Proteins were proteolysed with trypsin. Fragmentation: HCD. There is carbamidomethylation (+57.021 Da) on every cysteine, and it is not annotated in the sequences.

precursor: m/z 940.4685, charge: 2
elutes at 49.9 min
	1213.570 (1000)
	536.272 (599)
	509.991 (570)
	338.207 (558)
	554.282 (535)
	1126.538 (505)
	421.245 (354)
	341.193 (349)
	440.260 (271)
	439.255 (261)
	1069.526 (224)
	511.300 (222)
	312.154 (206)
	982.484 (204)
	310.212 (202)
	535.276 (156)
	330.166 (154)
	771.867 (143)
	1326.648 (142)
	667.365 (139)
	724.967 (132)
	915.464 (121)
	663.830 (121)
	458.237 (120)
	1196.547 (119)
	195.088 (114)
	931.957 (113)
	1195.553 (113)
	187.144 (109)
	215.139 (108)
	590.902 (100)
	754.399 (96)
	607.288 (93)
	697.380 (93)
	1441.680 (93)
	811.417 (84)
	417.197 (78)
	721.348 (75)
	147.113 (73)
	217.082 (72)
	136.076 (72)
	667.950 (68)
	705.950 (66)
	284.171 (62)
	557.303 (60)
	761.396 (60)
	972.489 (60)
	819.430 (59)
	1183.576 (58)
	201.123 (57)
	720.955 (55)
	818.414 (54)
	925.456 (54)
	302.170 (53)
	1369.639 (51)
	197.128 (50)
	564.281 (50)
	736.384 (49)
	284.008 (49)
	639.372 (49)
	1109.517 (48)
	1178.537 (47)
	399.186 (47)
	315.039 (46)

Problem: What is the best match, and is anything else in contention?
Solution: [Gln->pyro-Glu]-QLITDISGSGNNWAVGHK (near certain)

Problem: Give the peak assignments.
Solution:
mz,ion
1213.57,y(12)
536.27,b(5)-H2O
338.21,b(3)
554.28,b(5)
1126.54,y(11)
421.25,b(4)-H2O
341.19,y(3)
440.26,y(4)
439.26,b(4)
511.30,y(5)
312.15,int. ITD-H2O
982.48,y(9)
310.21,a(3)
330.17,int. ITD
771.87,y(15) 2+
1326.65,y(13)
667.37,b(6)
663.83,y(13) 2+
1196.55,y(12)-NH3
195.09,int. GH
931.96,p-NH3 2+
1195.55,y(12)-H2O
187.14,int. IT-CO
215.14,int. IT
754.40,b(7)
607.29,y(12) 2+
697.38,y(6)
1441.68,y(14)
811.42,b(8)
417.20,int. TDIS
721.35,y(14) 2+
147.11,y(1)
217.08,int. TD
284.17,y(2)
201.12,int. IS
925.46,y(8)
1369.64,b(13)
197.13,a(2)
736.38,b(7)-H2O
639.37,a(6)
1109.52,y(11)-NH3